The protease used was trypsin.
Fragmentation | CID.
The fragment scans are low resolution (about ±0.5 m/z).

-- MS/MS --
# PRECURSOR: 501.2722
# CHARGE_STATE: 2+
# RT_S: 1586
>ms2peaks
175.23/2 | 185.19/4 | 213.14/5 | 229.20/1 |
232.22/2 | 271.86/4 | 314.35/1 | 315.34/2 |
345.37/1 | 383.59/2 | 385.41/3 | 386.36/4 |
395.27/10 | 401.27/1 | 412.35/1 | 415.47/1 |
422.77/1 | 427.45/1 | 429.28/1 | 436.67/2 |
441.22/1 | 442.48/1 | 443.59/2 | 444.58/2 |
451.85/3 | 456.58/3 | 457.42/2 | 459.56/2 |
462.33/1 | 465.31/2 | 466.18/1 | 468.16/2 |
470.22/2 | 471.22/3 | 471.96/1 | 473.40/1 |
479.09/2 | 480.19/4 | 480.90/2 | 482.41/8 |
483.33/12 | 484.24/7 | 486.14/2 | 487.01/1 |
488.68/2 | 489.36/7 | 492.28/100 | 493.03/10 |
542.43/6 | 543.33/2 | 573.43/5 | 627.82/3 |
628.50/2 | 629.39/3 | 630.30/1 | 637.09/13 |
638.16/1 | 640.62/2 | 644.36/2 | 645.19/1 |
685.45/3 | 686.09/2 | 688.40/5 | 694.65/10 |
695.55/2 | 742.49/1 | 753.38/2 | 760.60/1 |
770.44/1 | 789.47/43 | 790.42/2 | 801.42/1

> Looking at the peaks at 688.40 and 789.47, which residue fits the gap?
Observed difference: 101.07. Matching residue: threonine (T). Residue mass: 101.05.

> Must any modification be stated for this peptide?
None to report.

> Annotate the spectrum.
232.22 (y(2) +GR); 573.43 (y(5) +NNI); 688.40 (y(6) +D); 789.47 (y(7) +T); 395.27 (y(7)++); 451.85 (y(8)++ +L); 213.14 (b(2) +VL); 185.19 (a(2)); 629.39 (a(6)); 492.28 (precursor-H2O++); 790.42 (y(7) isotope)

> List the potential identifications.
#1 VLTDNNIGR (0.99)

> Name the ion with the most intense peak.
Ion: precursor-H2O++. m/z: 492.28. Corresponds to the whole peptide after loss of water.